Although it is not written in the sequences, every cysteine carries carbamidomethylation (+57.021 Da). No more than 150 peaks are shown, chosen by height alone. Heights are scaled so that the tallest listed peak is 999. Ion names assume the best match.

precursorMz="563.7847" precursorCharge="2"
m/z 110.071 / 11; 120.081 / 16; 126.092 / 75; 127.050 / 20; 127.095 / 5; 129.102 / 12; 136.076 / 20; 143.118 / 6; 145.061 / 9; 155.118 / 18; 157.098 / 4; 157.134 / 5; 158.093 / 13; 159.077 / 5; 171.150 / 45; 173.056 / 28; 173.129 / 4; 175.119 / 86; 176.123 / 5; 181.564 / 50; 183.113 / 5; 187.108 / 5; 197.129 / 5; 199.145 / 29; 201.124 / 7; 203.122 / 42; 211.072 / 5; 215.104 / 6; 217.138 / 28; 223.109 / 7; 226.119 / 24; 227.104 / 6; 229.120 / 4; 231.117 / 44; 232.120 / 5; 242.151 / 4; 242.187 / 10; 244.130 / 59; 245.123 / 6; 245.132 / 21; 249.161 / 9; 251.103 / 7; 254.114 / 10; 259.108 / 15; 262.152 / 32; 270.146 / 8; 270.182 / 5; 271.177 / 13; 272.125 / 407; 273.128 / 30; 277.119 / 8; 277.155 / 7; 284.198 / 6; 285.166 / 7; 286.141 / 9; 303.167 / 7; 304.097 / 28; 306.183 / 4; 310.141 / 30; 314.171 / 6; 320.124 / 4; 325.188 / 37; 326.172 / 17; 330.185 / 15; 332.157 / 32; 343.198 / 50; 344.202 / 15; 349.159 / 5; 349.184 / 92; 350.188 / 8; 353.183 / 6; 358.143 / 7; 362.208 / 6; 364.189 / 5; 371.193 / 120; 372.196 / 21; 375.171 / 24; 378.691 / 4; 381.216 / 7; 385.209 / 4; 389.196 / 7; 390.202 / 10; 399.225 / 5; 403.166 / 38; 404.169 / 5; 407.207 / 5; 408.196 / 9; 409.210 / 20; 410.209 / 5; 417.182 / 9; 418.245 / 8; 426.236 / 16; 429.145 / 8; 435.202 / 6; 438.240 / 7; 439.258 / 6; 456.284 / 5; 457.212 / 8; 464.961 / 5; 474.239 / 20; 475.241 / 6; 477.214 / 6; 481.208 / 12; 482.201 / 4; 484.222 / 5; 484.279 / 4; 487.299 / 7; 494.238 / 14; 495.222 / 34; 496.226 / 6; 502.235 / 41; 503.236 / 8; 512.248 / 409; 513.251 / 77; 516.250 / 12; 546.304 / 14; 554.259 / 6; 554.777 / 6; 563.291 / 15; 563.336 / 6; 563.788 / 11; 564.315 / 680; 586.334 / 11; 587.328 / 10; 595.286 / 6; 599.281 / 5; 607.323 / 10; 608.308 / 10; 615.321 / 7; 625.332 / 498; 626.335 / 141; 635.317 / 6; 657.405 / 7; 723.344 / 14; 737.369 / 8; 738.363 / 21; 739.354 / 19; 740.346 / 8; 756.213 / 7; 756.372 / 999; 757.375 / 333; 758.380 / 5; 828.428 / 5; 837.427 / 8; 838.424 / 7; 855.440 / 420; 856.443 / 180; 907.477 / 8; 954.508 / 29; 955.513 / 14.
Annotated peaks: imm Y at 136.076; a2 at 145.061; y1-NH3 at 158.093; int VV-CO at 171.150; b2 at 173.056; y1 at 175.119; y1 isotope at 176.123; int DV-CO at 187.108; int VV at 199.145; int VM-CO at 203.122; int DV at 215.104; int MI-CO at 217.138; int YS-CO at 223.109; int VM at 231.117; int VM isotope at 232.120; a3 at 244.130; y2-NH3 at 245.123; int MI at 245.132; int IY-CO at 249.161; int YS at 251.103; b3-H2O at 254.114; y2 at 262.152; b3 at 272.125; b3 isotope at 273.128; int IY at 277.155; int DVV at 314.171; int VVM at 330.185; y3-NH3 at 332.157; a4 at 343.198; int VMI at 344.202; y3 at 349.184; y3 isotope at 350.188; b4-H2O at 353.183; int IYS at 364.189; b4 at 371.193; b4 isotope at 372.196; y6++ at 378.691; int MIY at 408.196; a5 at 474.239; a5 isotope at 475.241; b5-H2O at 484.222; y4-H2O at 494.238; y4-NH3 at 495.222; y4-NH3 isotope at 496.226; b5 at 502.235; b5 isotope at 503.236; y4 at 512.248; y4 isotope at 513.251; parent-H2O++ at 554.777; a6 at 587.328; y5-H2O at 607.323; y5-NH3 at 608.308; b6 at 615.321; y5 at 625.332; y5 isotope at 626.335; y6-H2O at 738.363; y6 at 756.372; y6 isotope at 757.375; y6 2nd isotope at 758.380; y7-H2O at 837.427; y7-H2O isotope at 838.424; y7 at 855.440; y7 isotope at 856.443; y8 at 954.508; y8 isotope at 955.513
ID: GDVVMIYSSR
P(correct): 99%
PTMs: none | Matched intensity: 74% | Cleavages seen: 8 of 9 | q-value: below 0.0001 | Precursor neutral mass: 1125.555 Da

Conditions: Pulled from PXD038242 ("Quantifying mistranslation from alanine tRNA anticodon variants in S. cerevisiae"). This one is from Saccharomyces cerevisiae. The study measures how much alanine is wrongly incorporated into yeast proteins when cells express one of 57 alanine tRNAs with altered anticodons. Each strain carries a single-copy plasmid with one tRNA variant under doxycycline induction, and the proteome is analysed by LC-MS/MS to detect substitutions of the codon-specified amino acid by alanine. Conditions of this sample: material: cells; medium: medium lacking leucine and uracil. The enzyme used for digestion was trypsin. Instrument: Orbitrap Eclipse (fragmentation by HCD).